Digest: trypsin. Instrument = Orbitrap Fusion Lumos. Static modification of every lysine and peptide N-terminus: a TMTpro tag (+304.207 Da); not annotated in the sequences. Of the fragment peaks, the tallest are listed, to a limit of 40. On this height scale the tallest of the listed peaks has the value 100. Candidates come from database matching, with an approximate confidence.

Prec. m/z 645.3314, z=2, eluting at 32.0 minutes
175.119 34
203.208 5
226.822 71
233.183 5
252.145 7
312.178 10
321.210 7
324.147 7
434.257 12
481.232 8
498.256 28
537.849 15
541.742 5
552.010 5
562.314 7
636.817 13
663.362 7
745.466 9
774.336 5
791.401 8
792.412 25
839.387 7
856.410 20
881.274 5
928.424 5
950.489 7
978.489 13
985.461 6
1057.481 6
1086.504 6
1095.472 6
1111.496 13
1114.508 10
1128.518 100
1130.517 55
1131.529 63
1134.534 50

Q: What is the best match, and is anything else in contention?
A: EQTEWHR
Posterior probability: 0.99
Could also be: none in contention

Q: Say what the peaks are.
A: [(175.119, "y(1)"), (312.178, "y(2)"), (434.257, "b(1)"), (481.232, "y(3)-NH3"), (498.256, "y(3)"), (562.314, "b(2)"), (636.817, "precursor-NH3++"), (663.362, "b(3)"), (792.412, "b(4)"), (839.387, "y(6)-NH3"), (856.410, "y(6)"), (950.489, "a(5)"), (978.489, "b(5)")]